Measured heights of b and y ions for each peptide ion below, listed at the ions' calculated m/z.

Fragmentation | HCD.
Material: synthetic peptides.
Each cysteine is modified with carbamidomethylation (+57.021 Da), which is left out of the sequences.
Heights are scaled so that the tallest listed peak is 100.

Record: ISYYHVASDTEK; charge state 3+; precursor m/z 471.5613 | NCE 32
147.11 29 y1
201.12 14 b2
276.16 9 y2
377.20 15 y3
443.72 45 y8^2
492.23 3 y4
525.25 22 y9^2
579.26 8 y5
606.78 10 y10^2
650.30 100 y11^2
650.30 100 y6
749.37 36 y7
886.43 26 y8
1049.49 11 y9

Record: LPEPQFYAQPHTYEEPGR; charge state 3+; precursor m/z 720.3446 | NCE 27
211.14 29 b2
329.19 20 y3
340.19 48 b3
458.24 13 y4
543.25 59 y9^2
587.28 17 y5
607.28 71 y10^2
724.33 21 y12^2
750.34 19 y6
797.87 17 y13^2
851.39 24 y7
851.40 24 b14^2
910.42 100 y15^2
1085.50 41 y9

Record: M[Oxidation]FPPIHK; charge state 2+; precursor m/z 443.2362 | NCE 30
147.11 100 y1
284.17 59 y2
370.18 13 b6^2
392.16 43 b3
489.22 9 b4
494.31 61 y4
591.36 8 y5
602.30 54 b5
739.36 29 b6

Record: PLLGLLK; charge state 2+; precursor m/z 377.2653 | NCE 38
147.11 99 y1
211.14 81 b2
260.20 100 y2
324.23 13 b3
373.28 17 y3
381.25 57 b4
430.30 56 y4
543.39 50 y5
656.47 28 y6